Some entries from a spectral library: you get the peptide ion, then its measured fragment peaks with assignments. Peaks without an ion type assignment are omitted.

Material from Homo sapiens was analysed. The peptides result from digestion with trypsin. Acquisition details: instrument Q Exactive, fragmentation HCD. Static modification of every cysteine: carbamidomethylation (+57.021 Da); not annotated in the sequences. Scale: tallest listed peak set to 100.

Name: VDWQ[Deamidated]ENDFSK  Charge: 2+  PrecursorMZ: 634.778
120.082 (int. 7) <imm F>
129.104 (int. 8) <y1-H2O>
130.087 (int. 4) <y1-NH3>
147.114 (int. 10) <y1>
159.093 (int. 100) <imm W>
187.110 (int. 28) <a2>
215.104 (int. 22) <b2>
216.135 (int. 4) <y2-H2O>
234.146 (int. 16) <y2>
274.121 (int. 16) <internal DW-CO>
288.138 (int. 4) <internal WQ[Deamidated]-CO>
302.116 (int. 7) <internal DW>
316.133 (int. 6) <internal WQ[Deamidated]>
341.114 (int. 3) <internal END-H2O>
359.119 (int. 5) <internal END>
381.216 (int. 14) <y3>
401.185 (int. 6) <b3>
431.161 (int. 3) <internal DWQ[Deamidated]>
488.169 (int. 3) <internal Q[Deamidated]END>
496.238 (int. 11) <y4>
519.219 (int. 16) <y8-NH3++>
527.732 (int. 4) <y8++>
610.286 (int. 23) <y5>
721.316 (int. 13) <y6-H2O>
739.330 (int. 56) <y6>
850.358 (int. 24) <y7-H2O>
868.372 (int. 74) <y7>
1054.454 (int. 39) <y8>
1169.486 (int. 41) <y9>
Certainty: 99%

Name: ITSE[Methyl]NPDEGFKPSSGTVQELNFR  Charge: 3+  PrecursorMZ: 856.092
175.120 (int. 6) <y1>
187.146 (int. 20) <a2>
197.131 (int. 8) <b2-H2O>
203.105 (int. 6) <internal SE[Methyl]-CO>
213.090 (int. 5) <internal PD>
215.140 (int. 19) <b2>
231.100 (int. 13) <internal SE[Methyl]>
284.164 (int. 13) <b3-H2O>
322.193 (int. 4) <y2>
342.131 (int. 7) <internal PDE>
345.142 (int. 7) <internal SE[Methyl]N>
427.221 (int. 5) <b4-H2O>
546.226 (int. 9) <internal PDEGF>
549.319 (int. 7) <y4>
559.275 (int. 8) <b5>
667.847 (int. 7) <y12++>
674.322 (int. 15) <internal PDEGFK>
678.363 (int. 11) <y5>
731.893 (int. 8) <y13++>
732.399 (int. 11) <y13++ M+1>
806.418 (int. 23) <y6>
833.934 (int. 14) <y15++>
889.452 (int. 6) <y16-H2O++>
898.461 (int. 11) <y16++>
898.955 (int. 15) <y16++ M+1>
905.484 (int. 8) <y7>
995.491 (int. 9) <y18-H2O++>
1004.502 (int. 72) <y18++>
1006.534 (int. 5) <y8>
1053.023 (int. 6) <y19-NH3++>
1061.522 (int. 24) <y19++>
1063.557 (int. 9) <y9>
1133.057 (int. 9) <y20++>
1133.543 (int. 10) <y10-NH3>
1150.596 (int. 10) <y10>
1176.577 (int. 34) <y21++>
1227.092 (int. 21) <y22++>
1237.640 (int. 7) <y11>
1334.677 (int. 100) <y12>
1462.774 (int. 9) <y13>
1666.883 (int. 7) <y15>
Certainty: 90%